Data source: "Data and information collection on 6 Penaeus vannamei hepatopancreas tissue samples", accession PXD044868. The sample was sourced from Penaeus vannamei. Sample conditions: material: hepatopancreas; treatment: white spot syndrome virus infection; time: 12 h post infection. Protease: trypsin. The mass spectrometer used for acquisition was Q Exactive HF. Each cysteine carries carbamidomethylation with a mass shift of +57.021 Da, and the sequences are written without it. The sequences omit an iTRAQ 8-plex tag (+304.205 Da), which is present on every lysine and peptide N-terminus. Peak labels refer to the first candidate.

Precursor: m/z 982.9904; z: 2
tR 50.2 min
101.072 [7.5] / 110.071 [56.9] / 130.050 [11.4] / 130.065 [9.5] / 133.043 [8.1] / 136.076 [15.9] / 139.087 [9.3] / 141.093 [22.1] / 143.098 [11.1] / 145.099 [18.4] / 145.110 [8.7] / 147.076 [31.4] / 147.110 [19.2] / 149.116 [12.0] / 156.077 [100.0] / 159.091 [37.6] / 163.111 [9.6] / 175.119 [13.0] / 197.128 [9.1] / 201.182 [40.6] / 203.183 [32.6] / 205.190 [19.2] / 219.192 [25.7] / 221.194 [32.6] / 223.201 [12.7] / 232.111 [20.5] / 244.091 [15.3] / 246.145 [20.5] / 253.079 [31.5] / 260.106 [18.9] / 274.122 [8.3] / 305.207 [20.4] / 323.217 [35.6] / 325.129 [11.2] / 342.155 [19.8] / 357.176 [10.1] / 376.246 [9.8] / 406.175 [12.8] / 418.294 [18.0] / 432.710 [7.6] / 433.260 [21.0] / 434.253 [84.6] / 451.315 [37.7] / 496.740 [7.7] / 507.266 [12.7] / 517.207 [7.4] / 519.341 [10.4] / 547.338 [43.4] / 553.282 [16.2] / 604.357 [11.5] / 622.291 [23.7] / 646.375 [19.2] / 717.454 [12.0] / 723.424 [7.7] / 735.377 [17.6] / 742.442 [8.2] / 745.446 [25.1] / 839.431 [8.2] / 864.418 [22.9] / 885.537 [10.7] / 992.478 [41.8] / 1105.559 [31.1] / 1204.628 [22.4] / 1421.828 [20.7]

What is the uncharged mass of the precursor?
Taking the proton mass 1.00728 off the m/z and then multiplying by 2 gives 1963.966 Da.

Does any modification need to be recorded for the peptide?
The answer is no.

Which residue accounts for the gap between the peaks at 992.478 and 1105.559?
The observed gap, 113.081, agrees with the residue mass of leucine or isoleucine (L/I), 113.084.

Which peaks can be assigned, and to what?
[(147.076, "y1 +Q"), (246.145, "y2 +V"), (406.175, "y3 +C"), (507.266, "b2 +SD"), (622.291, "b3 +D"), (735.377, "b4 +I"), (864.418, "b5 +E"), (992.478, "b6 +Q"), (1105.559, "b7 +L"), (1204.628, "b8 +V"), (130.050, "y1-17"), (101.072, "Imm-Q"), (133.043, "Imm-C(cam)")]

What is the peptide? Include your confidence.
1. SDDIEQLVNGALCVQ (99%)